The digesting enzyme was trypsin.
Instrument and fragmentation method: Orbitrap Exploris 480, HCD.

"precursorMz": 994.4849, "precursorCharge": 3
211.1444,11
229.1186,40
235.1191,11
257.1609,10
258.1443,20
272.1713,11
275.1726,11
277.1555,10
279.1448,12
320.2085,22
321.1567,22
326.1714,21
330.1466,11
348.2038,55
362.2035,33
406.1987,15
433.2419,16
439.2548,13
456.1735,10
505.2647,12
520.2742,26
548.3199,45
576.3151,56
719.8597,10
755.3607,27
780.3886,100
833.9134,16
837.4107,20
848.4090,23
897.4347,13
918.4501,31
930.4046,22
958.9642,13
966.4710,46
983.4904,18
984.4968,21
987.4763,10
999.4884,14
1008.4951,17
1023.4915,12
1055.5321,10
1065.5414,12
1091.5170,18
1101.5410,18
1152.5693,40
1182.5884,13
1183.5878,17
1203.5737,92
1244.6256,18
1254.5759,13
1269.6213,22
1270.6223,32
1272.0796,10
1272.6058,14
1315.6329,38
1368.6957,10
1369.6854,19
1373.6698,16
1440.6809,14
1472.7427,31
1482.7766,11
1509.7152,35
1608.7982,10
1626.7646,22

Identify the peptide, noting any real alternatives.
  VEPLHPDQDQTLVH[+57.0215]YSVWPYSASQK (prob. 0.90)

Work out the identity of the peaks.
internal PL (211.1444); b2 (229.1186); internal HP (235.1191); y2-H2O (257.1609); y2-NH3 (258.1443); y2 (275.1726); b3 (326.1714); internal PLH (348.2038); y3 (362.2035); y4 (433.2419); b4 (439.2548); internal PDQD (456.1735); y5 (520.2742); a5 (548.3199); b5 (576.3151); y12++ (755.3607); y7 (780.3886); b14++ (833.9134); y23+++ (918.4501); b16++ (958.9642); y8 (966.4710); b17-H2O++ (999.4884); b17++ (1008.4951); y9 (1065.5414); b18++ (1101.5410); y10 (1152.5693); y20++ (1203.5737); y11 (1315.6329); b12 (1373.6698); b13 (1472.7427); y12 (1509.7152); y13 (1608.7982)